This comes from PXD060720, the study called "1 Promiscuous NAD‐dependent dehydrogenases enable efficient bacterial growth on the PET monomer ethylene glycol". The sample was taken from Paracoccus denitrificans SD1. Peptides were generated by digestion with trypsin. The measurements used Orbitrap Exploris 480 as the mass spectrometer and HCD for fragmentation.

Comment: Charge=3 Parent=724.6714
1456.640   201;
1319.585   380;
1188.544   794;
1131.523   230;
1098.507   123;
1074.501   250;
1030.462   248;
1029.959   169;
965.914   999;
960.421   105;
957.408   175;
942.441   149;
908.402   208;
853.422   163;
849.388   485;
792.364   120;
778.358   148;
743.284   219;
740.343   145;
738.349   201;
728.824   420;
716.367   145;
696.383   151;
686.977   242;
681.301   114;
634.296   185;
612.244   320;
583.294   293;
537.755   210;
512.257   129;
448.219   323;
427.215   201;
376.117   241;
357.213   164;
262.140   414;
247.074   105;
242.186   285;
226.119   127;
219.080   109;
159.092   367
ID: LKDMEVHMGGPQGGTWWDK
ID confidence: 99%
Matched intensity: 83% | Bond coverage: 14 of 18 | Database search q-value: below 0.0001 | Protein: 2,3,4,5-tetrahydropyridine-2,6-dicarboxylate N-succinyltransferase (dapD, A1B507) | Position in protein: 70-88 | Protein's organism: Paracoccus denitrificans
Peaks accounted for:
| m/z | ion |
|---|---|
| 262.140 | y2 |
| 448.219 | y3 |
| 634.296 | y4 |
| 792.364 | y6 |
| 849.388 | y7 |
| 1074.501 | y9 |
| 537.755 | y9++ |
| 1131.523 | y10 |
| 1188.544 | y11 |
| 1319.585 | y12 |
| 1456.640 | y13 |
| 728.824 | y13++ |
| 778.358 | y14++ |
| 908.402 | y16++ |
| 965.914 | y17++ |
| 1029.959 | y18++ |
| 686.977 | y18+++ |
| 242.186 | b2 |
| 357.213 | b3 |
| 716.367 | b6 |
| 853.422 | b7 |
| 427.215 | b7++ |
| 1098.507 | b10 |
| 960.421 | y8-NH3 |
| 957.408 | y17-NH3++ |
| 219.080 | int DM-CO |
| 226.119 | int PQ |
| 247.074 | int DM |
| 376.117 | int DME |
| 159.092 | imm. W |
| 1030.462 | y18++ isotope |